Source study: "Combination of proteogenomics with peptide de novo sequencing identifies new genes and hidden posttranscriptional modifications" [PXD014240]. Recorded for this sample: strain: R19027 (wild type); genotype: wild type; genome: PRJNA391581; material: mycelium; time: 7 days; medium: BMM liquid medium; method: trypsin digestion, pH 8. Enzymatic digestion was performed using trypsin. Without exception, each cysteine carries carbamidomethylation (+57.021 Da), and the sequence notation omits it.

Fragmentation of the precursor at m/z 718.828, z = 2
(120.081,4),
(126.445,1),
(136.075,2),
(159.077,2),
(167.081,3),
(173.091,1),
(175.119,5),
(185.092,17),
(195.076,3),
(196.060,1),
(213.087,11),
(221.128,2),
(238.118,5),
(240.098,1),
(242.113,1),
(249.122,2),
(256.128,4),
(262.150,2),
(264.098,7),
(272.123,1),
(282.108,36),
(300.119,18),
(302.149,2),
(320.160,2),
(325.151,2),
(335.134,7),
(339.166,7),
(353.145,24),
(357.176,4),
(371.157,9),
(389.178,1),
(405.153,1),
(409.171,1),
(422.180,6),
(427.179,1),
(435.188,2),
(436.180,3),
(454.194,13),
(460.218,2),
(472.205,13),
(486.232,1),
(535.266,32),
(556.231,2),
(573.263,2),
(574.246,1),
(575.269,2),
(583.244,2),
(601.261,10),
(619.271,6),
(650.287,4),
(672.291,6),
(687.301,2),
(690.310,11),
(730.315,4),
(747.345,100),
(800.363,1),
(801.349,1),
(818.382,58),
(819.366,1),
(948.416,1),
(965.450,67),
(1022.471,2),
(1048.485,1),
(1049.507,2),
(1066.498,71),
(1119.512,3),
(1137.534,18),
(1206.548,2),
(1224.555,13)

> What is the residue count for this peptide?
Residues: 13.

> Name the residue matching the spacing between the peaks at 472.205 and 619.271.
For a gap of 147.066, the match is phenylalanine (F), with residue mass 147.068.

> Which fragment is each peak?
y1 +R (175.119) | y2 +S (262.150) | y3 +C (422.180) | y4 +I (535.266) | y5 +D (650.287) | y6 +P (747.345) | y7 +A (818.382) | y8 +F (965.450) | y9 +T (1066.498) | y10 +A (1137.534) | y11 +S (1224.555) | b2 +DP (213.087) | b3 +S (300.119) | b4 +A (371.157) | b5 +T (472.205) | b6 +F (619.271) | b7 +A (690.310) | y3-NH3 (405.153) | y6-NH3 (730.315) | y7-NH3 (801.349) | y8-NH3 (948.416) | y9-H2O (1048.485) | y11-H2O (1206.548) | b2-H2O (195.076) | b3-H2O (282.108) | b4-H2O (353.145) | b5-H2O (454.194) | b6-H2O (601.261) | b7-H2O (672.291) | a2 (185.092) | a3 (272.123) | int(SA) (159.077) | int(AT) (173.091) | int(TF-CO) (221.128) | int(PSA-H2O) (238.118) | int(TF) (249.122) | int(PSA) (256.128) | int(ATF-H2O) (302.149) | int(ATF) (320.160) | int(PSAT) (357.176) | imm. F (120.081)

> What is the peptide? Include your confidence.
DPSATFAPDICSR, probability 0.99

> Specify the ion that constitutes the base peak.
The annotation at m/z 747.345 is y6, which stands for the last 6 residues (PDICSR), charge 1+.